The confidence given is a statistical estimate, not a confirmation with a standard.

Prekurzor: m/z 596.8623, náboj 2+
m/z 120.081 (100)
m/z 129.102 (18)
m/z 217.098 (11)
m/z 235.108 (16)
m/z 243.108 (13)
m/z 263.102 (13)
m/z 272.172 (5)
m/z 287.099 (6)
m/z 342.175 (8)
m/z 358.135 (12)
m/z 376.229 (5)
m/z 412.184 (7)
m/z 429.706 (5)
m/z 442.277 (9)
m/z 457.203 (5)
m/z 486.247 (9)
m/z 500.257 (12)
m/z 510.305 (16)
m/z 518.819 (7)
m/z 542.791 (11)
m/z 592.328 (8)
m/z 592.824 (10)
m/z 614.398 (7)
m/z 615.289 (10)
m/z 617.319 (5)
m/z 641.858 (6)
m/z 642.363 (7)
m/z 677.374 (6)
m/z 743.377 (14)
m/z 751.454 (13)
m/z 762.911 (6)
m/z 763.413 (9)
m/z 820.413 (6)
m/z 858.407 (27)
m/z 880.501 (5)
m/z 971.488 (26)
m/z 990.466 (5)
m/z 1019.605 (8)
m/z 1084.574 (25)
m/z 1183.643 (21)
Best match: GVPVRLEIGPR
How sure: very likely
Mods: none
Molecular formula: C53H93N17O14
Monoisotopic mass: 1191.7088 Da
Mass error: +1.1 ppm
Species: Akkermansia muciniphila
Precursor neutral mass: 1191.710 Da
Identified fragments: a2 129.102, y2 272.172, b7^2 376.229, y4 442.277, y9-17^2 510.305, y9^2 518.819, b7 751.454, y9-17 1019.605
Probable second peptide in the scan: FDGNAVVIIDKDNNPR/3 at m/z 596.31, with b2 263.102, y4 500.257, y5 615.289, y7 858.407, y9 1084.574, y10 1183.643

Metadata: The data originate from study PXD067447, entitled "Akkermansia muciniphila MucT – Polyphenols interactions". The sample originates from Akkermansia muciniphila ATCC BAA-835. Recorded for this sample: strain: MucT (ATCC BAA-835); material: cells; medium: basal medium; treatment: vehicle control; time: 12 h. The protein sample was treated with trypsin for digestion. Instrument: Orbitrap Exploris 480; fragmentation: HCD.